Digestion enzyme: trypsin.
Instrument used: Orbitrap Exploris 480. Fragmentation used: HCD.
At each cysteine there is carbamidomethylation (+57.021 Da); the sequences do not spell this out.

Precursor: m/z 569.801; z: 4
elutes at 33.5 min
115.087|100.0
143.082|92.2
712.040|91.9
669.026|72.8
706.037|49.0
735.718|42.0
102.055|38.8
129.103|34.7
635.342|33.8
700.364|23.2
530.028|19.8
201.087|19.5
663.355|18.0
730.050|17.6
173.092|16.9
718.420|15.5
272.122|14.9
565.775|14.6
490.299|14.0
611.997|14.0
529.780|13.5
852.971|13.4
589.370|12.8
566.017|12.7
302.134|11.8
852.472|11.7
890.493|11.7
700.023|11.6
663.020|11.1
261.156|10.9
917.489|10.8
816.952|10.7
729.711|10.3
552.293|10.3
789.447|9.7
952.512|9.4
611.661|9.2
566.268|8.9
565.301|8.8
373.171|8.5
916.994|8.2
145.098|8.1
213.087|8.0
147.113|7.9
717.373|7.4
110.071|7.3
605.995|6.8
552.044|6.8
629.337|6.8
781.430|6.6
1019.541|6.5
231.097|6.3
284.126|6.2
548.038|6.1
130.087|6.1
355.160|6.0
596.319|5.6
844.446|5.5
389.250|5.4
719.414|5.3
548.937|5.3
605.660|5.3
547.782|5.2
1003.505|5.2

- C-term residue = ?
  K = lysine.

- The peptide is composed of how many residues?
  The peptide is 22 residues long.

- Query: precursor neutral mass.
  2275.175 Da, the result of (m/z minus 1.00728) times 4.

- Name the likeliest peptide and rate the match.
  {"AAETAEAAKNKTAETAEVTKNK": "very high, 99%"}

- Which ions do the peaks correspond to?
  imm(E) (102.055), a2 (115.087), y1-H2O (129.103), y1-NH3 (130.087), b2 (143.082), int TA-CO (145.098), y1 (147.113), int TA (173.092), int AE (201.087), int ET-H2O (213.087), int ET (231.097), y2 (261.156), b3 (272.122), int AET-H2O (284.126), int AET (302.134), b4-H2O (355.160), b4 (373.171), y3 (389.250), y4 (490.299), y21++++ (552.044), y21++++ isotope (552.293), prec-H2O++++ (565.301), y5 (589.370), y11++ (596.319), y17+++ (611.661), y17+++ isotope (611.997), y18+++ (635.342), y19+++ (669.026), y20+++ (712.040), y6 (718.420), y21+++ (735.718), y14++ (781.430), y7 (789.447), y15++ (816.952), y16++ (852.472), y16++ isotope (852.971), y8 (890.493), y17++ (916.994), y17++ isotope (917.489), y18++ (952.512), y9 (1019.541)